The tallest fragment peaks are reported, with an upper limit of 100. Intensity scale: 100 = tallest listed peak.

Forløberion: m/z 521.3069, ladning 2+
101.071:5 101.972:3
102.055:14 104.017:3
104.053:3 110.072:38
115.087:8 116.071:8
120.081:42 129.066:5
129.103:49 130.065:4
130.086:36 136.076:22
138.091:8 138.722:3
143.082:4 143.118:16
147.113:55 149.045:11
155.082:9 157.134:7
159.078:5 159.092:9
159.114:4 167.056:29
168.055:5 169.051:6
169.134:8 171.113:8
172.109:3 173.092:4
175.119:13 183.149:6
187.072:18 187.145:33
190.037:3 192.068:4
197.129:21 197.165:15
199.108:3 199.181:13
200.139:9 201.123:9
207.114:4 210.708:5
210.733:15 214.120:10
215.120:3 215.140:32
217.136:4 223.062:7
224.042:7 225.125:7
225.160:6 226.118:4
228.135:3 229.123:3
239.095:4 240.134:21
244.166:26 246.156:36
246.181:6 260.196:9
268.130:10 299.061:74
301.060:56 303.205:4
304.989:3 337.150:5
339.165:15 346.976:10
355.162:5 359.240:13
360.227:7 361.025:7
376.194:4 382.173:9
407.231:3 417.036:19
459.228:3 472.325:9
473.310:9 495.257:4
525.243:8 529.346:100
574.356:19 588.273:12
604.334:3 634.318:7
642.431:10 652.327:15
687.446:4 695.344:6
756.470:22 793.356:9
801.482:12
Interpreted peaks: 246.156 = y2 | 359.240 = y3 | 472.325 = y4 | 529.346 = y5 | 642.431 = y6 | 756.470 = y7 | 187.072 = b2 | 172.109 = y1-NH3 | 268.130 = b3-H2O | 382.173 = b4-H2O | 495.257 = b5-H2O | 102.055 = a1 | 159.078 = a2
Best hit: EGVNIGLIGR(me) (moderate)

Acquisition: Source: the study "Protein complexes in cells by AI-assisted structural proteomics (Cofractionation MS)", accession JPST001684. This sample is of Bacillus subtilis subsp. subtilis str. 168 origin. Conditions of this sample: strain: 168. The peptides result from digestion with trypsin. The instrument was Q Exactive.